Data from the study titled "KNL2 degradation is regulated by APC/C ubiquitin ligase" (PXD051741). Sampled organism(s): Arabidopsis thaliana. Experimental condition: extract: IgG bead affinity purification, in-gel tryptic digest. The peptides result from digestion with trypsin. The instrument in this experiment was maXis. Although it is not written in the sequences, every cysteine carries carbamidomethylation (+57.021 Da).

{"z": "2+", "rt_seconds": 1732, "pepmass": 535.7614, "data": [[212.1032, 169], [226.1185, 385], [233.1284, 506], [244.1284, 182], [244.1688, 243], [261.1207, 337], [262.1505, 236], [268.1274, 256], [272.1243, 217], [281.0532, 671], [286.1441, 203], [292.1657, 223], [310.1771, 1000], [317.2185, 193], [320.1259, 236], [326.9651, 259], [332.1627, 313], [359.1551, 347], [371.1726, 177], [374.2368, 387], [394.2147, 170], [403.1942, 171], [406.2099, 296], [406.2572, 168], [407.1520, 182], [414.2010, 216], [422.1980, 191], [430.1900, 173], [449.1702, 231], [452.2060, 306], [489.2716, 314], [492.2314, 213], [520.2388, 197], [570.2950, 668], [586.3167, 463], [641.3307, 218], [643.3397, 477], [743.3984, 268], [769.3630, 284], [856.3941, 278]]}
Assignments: b(2)-H2O (226.1185), b(2) (244.1284), y(2)-H2O (292.1657), y(2) (310.1771), int(APY) (332.1627), b(3) (359.1551), y(7)^2 (414.2010), b(4) (430.1900), y(4) (570.2950), y(5) (641.3307)
Assignment: DKDAAPYYK - fairly confident
Modifications: none; Formula: C49H71N11O16; Mass error: +0.2 ppm; Bonds covered: 5 of 8; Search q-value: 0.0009; Neutral mass: 1069.508 Da; Cleavage: one end was not made by the enzyme